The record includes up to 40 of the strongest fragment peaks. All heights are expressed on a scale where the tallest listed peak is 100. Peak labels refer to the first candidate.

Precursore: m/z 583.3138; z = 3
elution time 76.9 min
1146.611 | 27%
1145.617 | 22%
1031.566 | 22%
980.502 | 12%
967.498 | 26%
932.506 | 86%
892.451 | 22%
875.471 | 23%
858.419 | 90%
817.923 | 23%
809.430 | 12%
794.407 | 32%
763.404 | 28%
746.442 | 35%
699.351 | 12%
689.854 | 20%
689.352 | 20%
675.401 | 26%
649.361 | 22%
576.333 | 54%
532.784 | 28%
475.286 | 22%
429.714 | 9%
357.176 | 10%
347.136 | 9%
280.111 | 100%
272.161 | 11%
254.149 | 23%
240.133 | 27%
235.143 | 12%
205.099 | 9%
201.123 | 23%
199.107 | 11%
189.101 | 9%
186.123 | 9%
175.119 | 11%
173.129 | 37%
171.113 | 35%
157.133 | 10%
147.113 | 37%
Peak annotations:
ion	m/z
y1	147.113
b2	171.113
internal TV-CO	173.129
internal TV	201.123
b3-H2O	254.149
b3	272.161
internal TMN	347.136
internal VGEA	357.176
y4	475.286
y5	576.333
y6	675.401
y13 2+	689.352
y13 2+ isotope	689.854
b7-H2O	699.351
y7	746.442
y16 2+	817.923
y8	875.471
y9	932.506
y10	1031.566
y11	1145.617
y11 isotope	1146.611
Proposed sequence: IGTVTMNVGEAVTAEKK
Posterior probability: 99%
PTMs: none | Elemental formula: C74H130N20O26S | Explained intensity: 55% | Cleavages seen: 13 of 16 | Protein match: Large ribosomal subunit protein uL1 (rplA, Q6MJ04) | Taxon: Bdellovibrio bacteriovorus | Residues the ladder does not order: T5-M6, A14-K16

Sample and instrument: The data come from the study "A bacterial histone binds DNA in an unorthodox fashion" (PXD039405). Sample details: organism: Bdellovibrio bacteriovorus; material: cells; extract: whole cell extract; method: Q Exactive, HCD, 120 min gradient. Peptides were produced with trypsin as the protease. Spectra were acquired by HCD fragmentation.